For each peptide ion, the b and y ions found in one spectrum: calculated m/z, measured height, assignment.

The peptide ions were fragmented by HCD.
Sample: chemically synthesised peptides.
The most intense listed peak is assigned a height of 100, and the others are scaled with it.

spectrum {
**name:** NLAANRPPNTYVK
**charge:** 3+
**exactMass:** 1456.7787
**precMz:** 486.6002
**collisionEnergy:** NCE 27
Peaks
147.113   4 = y1, 228.134   11 = b2, 246.181   2 = y2
299.171   3 = b3, 370.208   1 = b4, 409.245   1 = y3
409.724   1 = y7++, 484.251   1 = b5, 487.775   1 = y8++
510.292   1 = y4, 544.796   7 = y9++, 580.315   30 = y10++
615.833   100 = y11++, 624.335   1 = y5, 672.375   4 = y12++
721.388   1 = y6, 818.441   2 = y7, 1088.585   1 = y9
}

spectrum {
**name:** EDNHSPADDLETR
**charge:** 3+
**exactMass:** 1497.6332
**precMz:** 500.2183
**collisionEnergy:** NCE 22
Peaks
175.119   4 = y1, 203.108   1 = y3++, 245.077   1 = b2
259.650   15 = y4++, 276.167   32 = y2, 292.109   1 = b5++
317.164   10 = y5++, 340.635   4 = b6++, 374.677   12 = y6++
376.154   13 = b7++, 405.209   100 = y3, 433.667   15 = b8++
458.722   9 = y8++, 491.181   32 = b9++, 496.179   1 = b4
502.238   2 = y9++, 518.293   41 = y4, 547.723   11 = b10++
570.768   1 = y10++, 583.211   7 = b5, 612.244   3 = b11++
627.789   6 = y11++, 633.320   42 = y5, 685.303   4 = y12++
748.347   55 = y6, 751.301   10 = b7, 819.384   9 = y7
866.328   6 = b8, 916.437   2 = y8, 981.354   25 = b9
1094.438   2 = b10
}

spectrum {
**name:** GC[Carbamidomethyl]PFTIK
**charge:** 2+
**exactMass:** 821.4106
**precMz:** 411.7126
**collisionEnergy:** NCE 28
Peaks
147.113   4 = y1, 218.059   26 = b2, 260.197   5 = y2
303.186   13 = y5++, 361.245   13 = y3, 383.202   2 = y6++
508.313   6 = y4, 605.366   100 = y5
}

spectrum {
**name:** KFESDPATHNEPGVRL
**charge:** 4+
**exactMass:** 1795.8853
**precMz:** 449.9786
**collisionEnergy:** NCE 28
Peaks
132.102   25 = y1, 271.176   31 = y5++, 276.171   6 = b2
288.203   4 = y2, 352.666   7 = b6++, 387.271   6 = y3
397.547   63 = y11+++, 405.213   17 = b3, 461.249   16 = y8++
492.245   17 = b4, 511.773   37 = y9++, 541.346   60 = y5
547.291   38 = y10++, 564.259   7 = b10++, 595.817   100 = y11++
607.272   72 = b5, 628.781   19 = b11++, 670.388   7 = y6
704.325   3 = b6, 784.431   14 = y7
}

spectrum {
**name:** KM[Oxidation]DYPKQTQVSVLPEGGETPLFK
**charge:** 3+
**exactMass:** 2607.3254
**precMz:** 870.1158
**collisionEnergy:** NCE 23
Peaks
147.113   2 = y1, 276.138   1 = b2, 294.181   2 = y2
391.165   3 = b3, 504.318   5 = y4, 537.777   33 = y10++
554.228   11 = b4, 568.774   4 = b9++, 594.319   11 = y11++
605.366   1 = y5, 618.308   12 = b10++, 661.824   10 = b11++
711.358   35 = b12++, 736.903   1 = y14++, 767.900   95 = b13++
791.430   3 = y7, 816.427   2 = b14++, 848.451   9 = y8
880.948   3 = b15++, 907.434   2 = b7, 909.459   2 = b16++
977.494   4 = y9, 1028.060   3 = y19++, 1053.015   4 = b19++
1074.547   100 = y10, 1109.591   2 = y20++, 1136.541   1 = b9
1158.083   2 = b21++, 1187.631   16 = y11, 1235.609   2 = b10
1240.623   4 = y22++, 1286.699   4 = y12, 1373.731   6 = y13
1421.709   3 = b12, 1472.800   1 = y14, 1534.793   5 = b13
}

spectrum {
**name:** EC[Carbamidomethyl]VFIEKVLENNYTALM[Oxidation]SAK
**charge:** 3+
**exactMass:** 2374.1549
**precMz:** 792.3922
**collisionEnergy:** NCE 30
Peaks
147.113   29 = y1, 218.150   8 = y2, 290.081   84 = b2
305.182   15 = y3, 389.149   31 = b3, 452.217   27 = y4
536.217   12 = b4, 565.301   22 = y5, 636.339   42 = y6
649.301   10 = b5, 737.386   100 = y7, 799.416   15 = y14++
863.938   28 = y15++, 900.450   39 = y8, 920.480   21 = y16++
994.014   26 = y17++, 1014.492   13 = y9, 1043.548   19 = y18++
1128.535   21 = y10, 1257.578   15 = y11, 1370.662   16 = y12
}

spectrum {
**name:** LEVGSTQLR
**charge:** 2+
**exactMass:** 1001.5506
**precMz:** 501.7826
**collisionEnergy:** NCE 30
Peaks
175.119   4 = y1, 243.134   64 = b2, 259.158   1 = y4++
288.203   2 = y2, 302.674   1 = y5++, 342.202   2 = b3
380.719   3 = y7++, 399.224   1 = b4, 416.262   3 = y3
517.309   7 = y4, 587.304   1 = b6, 604.341   13 = y5
661.363   75 = y6, 760.431   100 = y7, 889.474   15 = y8
}

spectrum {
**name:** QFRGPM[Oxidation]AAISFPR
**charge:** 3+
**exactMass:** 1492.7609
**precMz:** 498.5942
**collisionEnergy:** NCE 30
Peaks
175.119   6 = y1, 245.132   1 = b4++, 253.640   1 = y4++
272.172   11 = y2, 276.134   1 = b2, 293.658   3 = b5++
310.182   1 = y5++, 367.176   9 = b6++, 402.695   13 = b7++
419.240   15 = y3, 438.213   7 = b8++, 489.257   4 = b4
503.263   1 = y9++, 506.272   100 = y4, 609.824   9 = y11++
619.356   77 = y5, 683.358   11 = y12++, 690.393   26 = y6
733.345   3 = b6, 761.430   27 = y7, 804.382   6 = b7
875.419   11 = b8, 908.466   1 = y8
}

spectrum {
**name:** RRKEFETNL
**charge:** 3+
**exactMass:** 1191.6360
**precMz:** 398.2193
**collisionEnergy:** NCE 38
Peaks
132.102   57 = y1, 157.108   7 = b2++, 221.156   30 = b3++
246.145   3 = y2, 285.677   49 = b4++, 313.210   17 = b2
359.211   23 = b5++, 423.733   100 = b6++, 441.304   5 = b3
474.257   31 = b7++, 531.278   52 = b8++, 570.347   8 = b4
717.415   4 = b5, 846.458   6 = b6
}